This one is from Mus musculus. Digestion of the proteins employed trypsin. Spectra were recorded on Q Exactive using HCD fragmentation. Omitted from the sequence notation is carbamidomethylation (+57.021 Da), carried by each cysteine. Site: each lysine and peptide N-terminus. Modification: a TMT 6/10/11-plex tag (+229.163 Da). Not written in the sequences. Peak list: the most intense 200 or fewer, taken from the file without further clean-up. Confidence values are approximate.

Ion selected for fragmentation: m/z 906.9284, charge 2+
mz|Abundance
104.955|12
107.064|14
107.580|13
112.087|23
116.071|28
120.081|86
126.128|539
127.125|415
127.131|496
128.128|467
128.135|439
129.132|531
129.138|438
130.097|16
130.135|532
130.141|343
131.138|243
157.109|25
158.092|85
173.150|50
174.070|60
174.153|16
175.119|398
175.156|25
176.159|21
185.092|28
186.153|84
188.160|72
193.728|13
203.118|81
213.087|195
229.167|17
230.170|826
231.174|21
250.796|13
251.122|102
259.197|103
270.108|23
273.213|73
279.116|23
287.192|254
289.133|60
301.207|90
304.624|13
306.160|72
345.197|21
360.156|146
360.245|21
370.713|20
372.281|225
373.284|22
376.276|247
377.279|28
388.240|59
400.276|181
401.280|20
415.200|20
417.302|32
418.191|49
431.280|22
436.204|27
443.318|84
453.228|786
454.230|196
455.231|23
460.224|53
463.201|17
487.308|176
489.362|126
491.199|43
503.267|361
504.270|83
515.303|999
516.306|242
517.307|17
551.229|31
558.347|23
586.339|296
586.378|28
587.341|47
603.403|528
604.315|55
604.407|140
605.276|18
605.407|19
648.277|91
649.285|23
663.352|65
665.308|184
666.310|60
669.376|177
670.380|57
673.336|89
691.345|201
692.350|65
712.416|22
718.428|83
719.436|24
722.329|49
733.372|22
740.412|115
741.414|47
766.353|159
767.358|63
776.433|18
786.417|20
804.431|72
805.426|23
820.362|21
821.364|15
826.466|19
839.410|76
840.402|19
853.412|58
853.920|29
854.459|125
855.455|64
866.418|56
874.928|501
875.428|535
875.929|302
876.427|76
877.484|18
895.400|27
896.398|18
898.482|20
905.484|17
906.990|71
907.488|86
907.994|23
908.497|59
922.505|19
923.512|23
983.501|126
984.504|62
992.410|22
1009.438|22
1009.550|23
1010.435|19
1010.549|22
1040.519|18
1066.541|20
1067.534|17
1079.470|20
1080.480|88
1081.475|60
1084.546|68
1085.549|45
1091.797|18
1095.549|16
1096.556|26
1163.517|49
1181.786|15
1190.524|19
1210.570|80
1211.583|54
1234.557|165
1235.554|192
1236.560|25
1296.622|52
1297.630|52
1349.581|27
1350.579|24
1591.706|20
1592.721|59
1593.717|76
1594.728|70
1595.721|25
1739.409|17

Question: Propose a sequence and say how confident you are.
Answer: GLN[+0.9840]AM[+15.9949]ANETPDFMR (secure)

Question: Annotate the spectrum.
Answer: y1 at 175.119, y2 at 306.160, y3 at 453.228, y5 at 665.308, y6 at 766.353, y7 at 895.400, y8 at 1009.438, y9 at 1080.480, b1 at 287.192, b2 at 400.276, b3 at 515.303, b4 at 586.339, b5 at 733.372, y1-H2O at 157.109, y1-NH3 at 158.092, y2-NH3 at 289.133, y3-NH3 at 436.204, y4-NH3 at 551.229, y5-NH3 at 648.277, y8-NH3 at 992.410, y10-CH4SO at 1163.517, y11-CH4SO at 1234.557, y12-CH4SO at 1349.581, b5-CH4SO at 669.376, b6-CH4SO at 740.412, b7-CH4SO at 854.459, b8-CH4SO at 983.501, b9-CH4SO at 1084.546, b11-CH4SO at 1296.622, a1 at 259.197, a2 at 372.281, a3 at 487.308, a4 at 558.347, precursor-CH4SO++ at 874.928, internal PDF at 360.156, internal PDFM at 491.199, Imm-R-NH3 at 112.087, Imm-F at 120.081, whole tag at 230.170, reporter ion at 126.128, reporter ion at 127.125, reporter ion at 127.131, reporter ion at 128.128, reporter ion at 128.135, reporter ion at 129.132, reporter ion at 129.138, reporter ion at 130.135, reporter ion at 130.141, reporter ion at 131.138, whole tag M+1 at 231.174, a2 M+1 at 373.284, b2 M+1 at 401.280, y3 M+1 at 454.230, y3 M+2 at 455.231, b3 M+1 at 516.306, b3 M+2 at 517.307, b4 M+1 at 587.341, y5-NH3 M+1 at 649.285, y5 M+1 at 666.310, b5-CH4SO M+1 at 670.380, b6-CH4SO M+1 at 741.414, y6 M+1 at 767.358, b7-CH4SO M+1 at 855.455, precursor-CH4SO++ M+1 at 875.428, precursor-CH4SO++ M+2 at 875.929, precursor-CH4SO++ M+3 at 876.427, y7 M+1 at 896.398, b8-CH4SO M+1 at 984.504, y8 M+1 at 1010.435, y9 M+1 at 1081.475, b9-CH4SO M+1 at 1085.549, y11-CH4SO M+1 at 1235.554, y11-CH4SO M+2 at 1236.560, b11-CH4SO M+1 at 1297.630, y12-CH4SO M+1 at 1350.579

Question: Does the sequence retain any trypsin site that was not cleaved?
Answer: No missed cleavages.

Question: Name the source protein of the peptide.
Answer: Nebulin (Neb, A0A571BF58), residues 6782 to 6795 (shared; other genes: 1).